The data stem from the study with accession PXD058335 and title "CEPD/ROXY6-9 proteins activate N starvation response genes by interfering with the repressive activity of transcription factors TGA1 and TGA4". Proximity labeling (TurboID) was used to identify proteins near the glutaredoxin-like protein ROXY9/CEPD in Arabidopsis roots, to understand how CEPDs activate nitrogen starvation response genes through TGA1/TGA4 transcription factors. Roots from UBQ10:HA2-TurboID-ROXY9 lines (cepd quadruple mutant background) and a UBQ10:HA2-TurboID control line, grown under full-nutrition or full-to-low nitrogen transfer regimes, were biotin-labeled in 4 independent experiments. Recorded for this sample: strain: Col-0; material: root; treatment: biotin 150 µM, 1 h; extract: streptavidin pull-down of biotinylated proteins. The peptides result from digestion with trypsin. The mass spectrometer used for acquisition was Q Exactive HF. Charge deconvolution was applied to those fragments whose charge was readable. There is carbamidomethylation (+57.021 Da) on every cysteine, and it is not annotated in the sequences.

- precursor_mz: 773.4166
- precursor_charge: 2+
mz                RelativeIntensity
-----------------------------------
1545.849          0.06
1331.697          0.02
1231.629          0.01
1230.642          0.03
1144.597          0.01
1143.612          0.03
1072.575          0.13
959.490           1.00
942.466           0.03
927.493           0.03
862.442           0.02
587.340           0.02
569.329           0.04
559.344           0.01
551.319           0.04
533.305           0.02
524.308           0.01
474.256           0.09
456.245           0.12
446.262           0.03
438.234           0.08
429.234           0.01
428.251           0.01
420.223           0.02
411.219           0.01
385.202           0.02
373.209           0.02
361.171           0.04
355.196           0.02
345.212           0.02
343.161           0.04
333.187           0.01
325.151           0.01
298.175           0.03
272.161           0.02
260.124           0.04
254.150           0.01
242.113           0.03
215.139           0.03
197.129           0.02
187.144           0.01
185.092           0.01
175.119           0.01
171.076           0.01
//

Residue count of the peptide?
Number of residues: 15.

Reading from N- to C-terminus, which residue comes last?
Arginine [R].

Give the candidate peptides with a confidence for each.
LTTSAIPNSQSLASR
Assignment confidence: 99%
Lower-ranked matches: none

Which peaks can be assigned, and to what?
175.12 → y1
333.19 → y3
533.31 → y5
862.44 → y8
959.49 → y9
1072.58 → y10
1143.61 → y11
1230.64 → y12
1331.70 → y13
215.14 → b2
474.26 → b5
587.34 → b6
942.47 → y9-NH3
197.13 → b2-H2O
298.18 → b3-H2O
456.25 → b5-H2O
569.33 → b6-H2O
187.14 → a2
446.26 → a5
559.34 → a6
242.11 → int. TSA-H2O
254.15 → int. SAI-H2O
260.12 → int. TSA
272.16 → int. SAI
361.17 → int. TTSA
373.21 → int. TSAI

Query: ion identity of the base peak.
You are looking at y9 at m/z 959.490, which corresponds to the last 9 residues (PNSQSLASR), charge 1+.

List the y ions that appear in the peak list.
y1, y3, y5, y8, y9, y10, y11, y12 and y13.